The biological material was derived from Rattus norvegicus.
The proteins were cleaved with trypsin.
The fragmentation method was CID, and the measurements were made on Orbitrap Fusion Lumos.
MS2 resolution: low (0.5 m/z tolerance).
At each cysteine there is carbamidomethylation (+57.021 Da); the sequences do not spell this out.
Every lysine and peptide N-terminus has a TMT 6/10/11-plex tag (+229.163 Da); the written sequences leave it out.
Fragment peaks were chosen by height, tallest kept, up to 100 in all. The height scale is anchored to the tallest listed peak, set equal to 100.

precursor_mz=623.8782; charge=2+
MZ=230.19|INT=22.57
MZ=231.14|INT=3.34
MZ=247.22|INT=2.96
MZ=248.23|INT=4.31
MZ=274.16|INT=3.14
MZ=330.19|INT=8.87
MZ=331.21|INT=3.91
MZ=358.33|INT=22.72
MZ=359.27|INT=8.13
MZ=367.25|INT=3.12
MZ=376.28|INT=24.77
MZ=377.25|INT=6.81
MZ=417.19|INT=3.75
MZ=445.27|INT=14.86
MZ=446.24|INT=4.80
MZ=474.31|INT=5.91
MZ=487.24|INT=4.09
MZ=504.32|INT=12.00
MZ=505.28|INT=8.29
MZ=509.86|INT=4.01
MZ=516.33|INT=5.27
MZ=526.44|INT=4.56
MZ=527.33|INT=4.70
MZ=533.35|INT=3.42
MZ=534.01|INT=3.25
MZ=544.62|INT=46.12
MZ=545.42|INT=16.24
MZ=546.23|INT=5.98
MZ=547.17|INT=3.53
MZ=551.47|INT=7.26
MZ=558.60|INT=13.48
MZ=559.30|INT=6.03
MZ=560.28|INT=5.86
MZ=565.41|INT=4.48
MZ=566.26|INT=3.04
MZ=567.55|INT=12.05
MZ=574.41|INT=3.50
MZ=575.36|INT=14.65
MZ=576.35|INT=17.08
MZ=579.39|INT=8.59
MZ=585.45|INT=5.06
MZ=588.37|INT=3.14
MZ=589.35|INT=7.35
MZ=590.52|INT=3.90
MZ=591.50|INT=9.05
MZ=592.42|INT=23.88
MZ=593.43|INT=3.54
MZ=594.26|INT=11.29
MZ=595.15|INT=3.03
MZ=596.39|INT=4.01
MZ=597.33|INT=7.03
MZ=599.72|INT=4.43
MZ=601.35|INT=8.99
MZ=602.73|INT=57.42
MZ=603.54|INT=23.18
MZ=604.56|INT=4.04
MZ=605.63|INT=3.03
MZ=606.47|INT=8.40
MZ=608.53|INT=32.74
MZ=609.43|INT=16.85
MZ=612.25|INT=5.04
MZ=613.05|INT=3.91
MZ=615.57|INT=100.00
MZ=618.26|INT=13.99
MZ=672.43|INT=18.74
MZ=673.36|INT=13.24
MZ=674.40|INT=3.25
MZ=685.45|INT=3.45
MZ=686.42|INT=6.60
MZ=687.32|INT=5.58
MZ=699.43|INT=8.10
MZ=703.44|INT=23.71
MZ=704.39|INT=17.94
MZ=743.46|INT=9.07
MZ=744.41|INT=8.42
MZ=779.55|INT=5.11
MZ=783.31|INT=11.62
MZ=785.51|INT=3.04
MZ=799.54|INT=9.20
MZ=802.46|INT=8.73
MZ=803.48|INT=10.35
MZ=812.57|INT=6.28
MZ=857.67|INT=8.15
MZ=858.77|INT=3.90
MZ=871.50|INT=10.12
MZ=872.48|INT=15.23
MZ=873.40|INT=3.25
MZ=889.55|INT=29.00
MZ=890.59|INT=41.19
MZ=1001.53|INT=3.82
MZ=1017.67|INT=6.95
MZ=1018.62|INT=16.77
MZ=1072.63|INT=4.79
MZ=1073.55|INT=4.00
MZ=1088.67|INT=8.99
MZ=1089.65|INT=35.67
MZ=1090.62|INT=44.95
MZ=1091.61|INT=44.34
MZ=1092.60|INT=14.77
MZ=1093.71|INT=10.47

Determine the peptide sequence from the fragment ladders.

The precursor, m/z 623.8782 with charge state 2+, has neutral mass 1245.742 Da.

y series, C-terminal residue first, counted from water plus a proton (19.018):
y1 376.28: +357.26 = K(+229.16)
y2 504.32: +128.04 = Q
y3 575.36: +71.04 = A
y4 703.44: +128.08 = Q
y5 802.46: +99.02 = V
y6 889.55: +87.09 = S
Subtract the last y ion from the whole peptide (MH+): 357.20 = Q with the terminal +229.16

Reading from the N-terminal end, the b series starts at a proton (1.007):
b1 358.33: +357.32 = Q with the terminal +229.16
b2 445.27: +86.94 = S
b4 672.43: +227.16 = a gap, perhaps A + R, or L/I + N, or Q + V
b5 743.46: +71.03 = A
b6 871.50: +128.04 = Q
From the last b ion to the whole peptide (MH+, less water): 357.24 = K(+229.16)

Peptide matched to the spectrum: QSVQAQK, computed mass 1245.745 Da.

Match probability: 0.99
Fragment assignments: 376.28 -> y1; 504.32 -> y2; 575.36 -> y3; 703.44 -> y4; 802.46 -> y5; 889.55 -> y6; 358.33 -> b1; 445.27 -> b2; 672.43 -> b4; 743.46 -> b5; 871.50 -> b6; 685.45 -> y4-H2O; 686.42 -> y4-NH3; 785.51 -> y5-NH3; 872.48 -> y6-NH3; 527.33 -> b3-NH3; 330.19 -> a1; 417.19 -> a2; 516.33 -> a3; 377.25 -> y1 M+1; 446.24 -> b2 M+1; 873.40 -> y6-NH3 M+1